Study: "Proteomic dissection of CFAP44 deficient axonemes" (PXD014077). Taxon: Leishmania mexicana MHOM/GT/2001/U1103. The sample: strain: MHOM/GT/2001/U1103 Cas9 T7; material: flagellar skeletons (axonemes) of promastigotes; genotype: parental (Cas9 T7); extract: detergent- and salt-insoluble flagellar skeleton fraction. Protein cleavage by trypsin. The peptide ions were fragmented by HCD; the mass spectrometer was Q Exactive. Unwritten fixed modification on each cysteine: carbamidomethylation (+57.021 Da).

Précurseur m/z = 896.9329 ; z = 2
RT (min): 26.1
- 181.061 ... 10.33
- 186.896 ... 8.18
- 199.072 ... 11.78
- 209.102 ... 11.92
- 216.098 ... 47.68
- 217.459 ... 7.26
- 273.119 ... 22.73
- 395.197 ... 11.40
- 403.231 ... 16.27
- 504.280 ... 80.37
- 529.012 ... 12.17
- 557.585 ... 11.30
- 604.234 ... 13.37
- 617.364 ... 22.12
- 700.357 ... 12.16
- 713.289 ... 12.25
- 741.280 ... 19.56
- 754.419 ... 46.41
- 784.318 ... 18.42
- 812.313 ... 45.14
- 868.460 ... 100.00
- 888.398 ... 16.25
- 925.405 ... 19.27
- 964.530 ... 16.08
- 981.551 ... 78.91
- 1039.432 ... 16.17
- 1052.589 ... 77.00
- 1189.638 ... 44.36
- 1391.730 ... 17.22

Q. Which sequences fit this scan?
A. SQGESDHAINHITIDR
Confidence: 99%

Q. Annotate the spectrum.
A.
| m/z | ion |
|---|---|
| 199.072 | b2-NH3 |
| 209.102 | internal-HA |
| 216.098 | b2 |
| 273.119 | b3 |
| 403.231 | y3 |
| 504.280 | y4 |
| 617.364 | y5 |
| 713.289 | a7 |
| 741.280 | b7 |
| 754.419 | y6 |
| 784.318 | a8 |
| 812.313 | b8 |
| 868.460 | y7 |
| 925.405 | b9 |
| 964.530 | y8-NH3 |
| 981.551 | y8 |
| 1039.432 | b10 |
| 1052.589 | y9 |
| 1189.638 | y10 |

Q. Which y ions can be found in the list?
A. y3, y4, y5, y6, y7, y8, y9 and y10.

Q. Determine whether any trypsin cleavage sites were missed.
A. Zero.

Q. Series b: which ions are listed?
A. b2, b3, b7, b8, b9 and b10.

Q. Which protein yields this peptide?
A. 40S ribosomal protein S21 (LMXM_11_0760, E9ANM1), residues 65 to 80 (not unique: other genes encoding it, 1).